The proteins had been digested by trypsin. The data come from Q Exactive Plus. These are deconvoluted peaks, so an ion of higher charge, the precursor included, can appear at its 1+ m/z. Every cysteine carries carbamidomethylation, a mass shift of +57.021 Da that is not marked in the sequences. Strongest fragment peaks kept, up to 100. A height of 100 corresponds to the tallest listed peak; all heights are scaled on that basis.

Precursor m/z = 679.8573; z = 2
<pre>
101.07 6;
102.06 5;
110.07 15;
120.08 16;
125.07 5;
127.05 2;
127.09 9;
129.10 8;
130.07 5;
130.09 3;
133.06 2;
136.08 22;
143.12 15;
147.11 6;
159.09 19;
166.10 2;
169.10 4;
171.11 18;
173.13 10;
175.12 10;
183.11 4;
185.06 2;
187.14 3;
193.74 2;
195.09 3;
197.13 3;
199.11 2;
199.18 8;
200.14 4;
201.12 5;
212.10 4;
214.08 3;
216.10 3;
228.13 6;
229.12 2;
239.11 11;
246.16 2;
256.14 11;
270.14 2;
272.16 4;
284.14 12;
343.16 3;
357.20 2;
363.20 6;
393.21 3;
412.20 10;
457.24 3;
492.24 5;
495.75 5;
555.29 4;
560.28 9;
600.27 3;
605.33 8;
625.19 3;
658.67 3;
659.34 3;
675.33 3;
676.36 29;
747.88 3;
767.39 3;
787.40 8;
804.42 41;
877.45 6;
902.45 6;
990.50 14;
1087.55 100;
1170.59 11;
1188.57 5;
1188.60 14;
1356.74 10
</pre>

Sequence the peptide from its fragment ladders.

At charge 2+, a precursor m/z of 679.8573 gives a neutral mass of 1357.700 Da.

y series | from C-terminus | start H2O + H+ (19.018):
y1 175.12: +156.10 = R
y3 363.20: +188.08 = a gap consistent with G + M, or S + T
y4 492.24: +129.04 = E
y5 605.33: +113.09 = L/I
y6 676.36: +71.03 = A
y7 804.42: +128.06 = Q
y8 990.50: +186.08 = W
y9 1087.55: +97.05 = P
y10 1188.60: +101.05 = T
The last y ion falls 170.11 short of MH+, which corresponds to a gap consistent with A + V, or G + L/I

The b ladder begins at 1.007 (a proton) and is read from the N-terminus:
b2 171.11: +170.10 = a gap consistent with A + V, or G + L/I
b3 272.16: +101.05 = T
b5 555.29: +283.13 = a gap consistent with P + W

So far the sequence reads <170.10>TPWQALE<188.08>R, with masses in place of the unread parts. Read L as L or I.

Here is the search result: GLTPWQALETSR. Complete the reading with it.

Gap 170.10 -> GL (170.106)
Gap 188.08 -> TS (188.080)
Total: 1357.699 Da calculated, 1357.700 Da from the precursor.

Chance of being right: 0.99
Fragment matches: imm Q (101.07) | imm E (102.06) | a2 (143.12) | imm W (159.09) | b2 (171.11) | y1 (175.12) | internal-TP (199.11) | internal-PW-CO (256.14) | b3 (272.16) | internal-PW (284.14) | y3 (363.20) | internal-PWQ (412.20) | y4 (492.24) | y8^2 (495.75) | b5 (555.29) | y5 (605.33) | y6-NH3 (659.34) | y6 (676.36) | y7-NH3 (787.40) | y7 (804.42) | y8 (990.50) | y9 (1087.55) | y10-H2O (1170.59) | y10 (1188.60)